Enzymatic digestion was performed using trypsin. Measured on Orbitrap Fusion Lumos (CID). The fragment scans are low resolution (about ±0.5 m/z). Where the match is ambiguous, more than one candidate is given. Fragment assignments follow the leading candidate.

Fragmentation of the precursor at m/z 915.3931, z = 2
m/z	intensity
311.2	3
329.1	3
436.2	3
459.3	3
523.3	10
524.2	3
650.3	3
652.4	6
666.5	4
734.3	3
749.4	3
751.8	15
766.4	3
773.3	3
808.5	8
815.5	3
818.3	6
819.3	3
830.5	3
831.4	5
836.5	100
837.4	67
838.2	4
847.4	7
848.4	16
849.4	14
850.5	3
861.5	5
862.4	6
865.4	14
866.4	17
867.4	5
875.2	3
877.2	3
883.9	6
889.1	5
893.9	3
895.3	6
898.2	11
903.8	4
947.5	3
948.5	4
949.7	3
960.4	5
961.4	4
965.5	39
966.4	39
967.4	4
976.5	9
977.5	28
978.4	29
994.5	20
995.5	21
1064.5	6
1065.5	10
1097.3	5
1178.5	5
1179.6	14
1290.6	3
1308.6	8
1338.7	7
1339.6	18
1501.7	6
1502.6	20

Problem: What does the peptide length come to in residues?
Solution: Length: 15 residues.

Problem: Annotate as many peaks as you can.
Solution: 436.2 y3 +NM[Oxidation]R; 523.3 y4 +S; 836.5 y7 +PSE; 965.5 y8 +E; 1064.5 y9 +V; 1338.7 y11 +C[Carbamidomethyl]N; 1501.7 y12 +Y; 329.1 b3 +NTI; 766.4 b6 +YC[Carbamidomethyl]N; 865.4 b7 +V; 994.5 b8 +E; 818.3 y7-H2O; 947.5 y8-H2O; 948.5 y8-NH3; 311.2 b3-H2O; 749.4 b6-NH3; 847.4 b7-H2O; 848.4 b7-NH3; 976.5 b8-H2O; 977.5 b8-NH3; 1290.6 b11-NH3; 524.2 y4 isotope; 819.3 y7-H2O isotope; 837.4 y7 isotope

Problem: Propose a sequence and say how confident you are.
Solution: NTIYC[Carbamidomethyl]NVEPSESNM[Oxidation]R
Match confidence: 99%

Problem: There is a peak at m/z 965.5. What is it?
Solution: The ion observed at m/z 965.5 is y8. It represents the last 8 residues (EPSESNMR), charge 1+.

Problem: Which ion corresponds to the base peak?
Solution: m/z 836.5 = y7; the last 7 residues (PSESNMR), charge 1+.